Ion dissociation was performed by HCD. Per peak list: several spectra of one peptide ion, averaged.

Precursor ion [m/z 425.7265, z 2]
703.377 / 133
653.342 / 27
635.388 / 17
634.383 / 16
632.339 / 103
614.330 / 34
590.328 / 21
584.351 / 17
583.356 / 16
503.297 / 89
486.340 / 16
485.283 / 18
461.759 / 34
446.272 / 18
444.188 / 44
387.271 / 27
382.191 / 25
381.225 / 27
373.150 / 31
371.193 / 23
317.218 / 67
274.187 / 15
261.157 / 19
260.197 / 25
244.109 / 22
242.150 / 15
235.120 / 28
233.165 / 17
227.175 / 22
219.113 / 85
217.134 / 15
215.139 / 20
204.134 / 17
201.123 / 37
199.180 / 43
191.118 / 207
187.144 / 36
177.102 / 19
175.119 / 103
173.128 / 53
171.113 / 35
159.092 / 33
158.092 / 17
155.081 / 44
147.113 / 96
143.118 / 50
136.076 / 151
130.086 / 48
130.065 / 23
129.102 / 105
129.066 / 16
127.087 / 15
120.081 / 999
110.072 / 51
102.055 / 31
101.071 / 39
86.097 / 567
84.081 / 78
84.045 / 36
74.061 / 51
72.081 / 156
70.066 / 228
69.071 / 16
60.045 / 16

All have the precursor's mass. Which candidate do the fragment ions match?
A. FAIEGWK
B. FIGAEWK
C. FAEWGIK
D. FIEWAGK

C.

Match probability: 99%
Matched peaks: imm(E-18) (84.045); imm(K-17) (84.081); imm(L/I) (86.097); imm(E) (102.055); imm(F) (120.081); y1-18 (129.102); y1-17 (130.086); GI-28 internal (143.118); y1 (147.113); imm(W) (159.092); GI internal (171.113); a2 (191.118); b2 (219.113); WG internal (244.109); y2 (260.197); y3 (317.218); EWG internal (373.150); AEWG internal (444.188); y4-18 (485.283); y4 (503.297); y5-18 (614.330); y5 (632.339); y6 (703.377)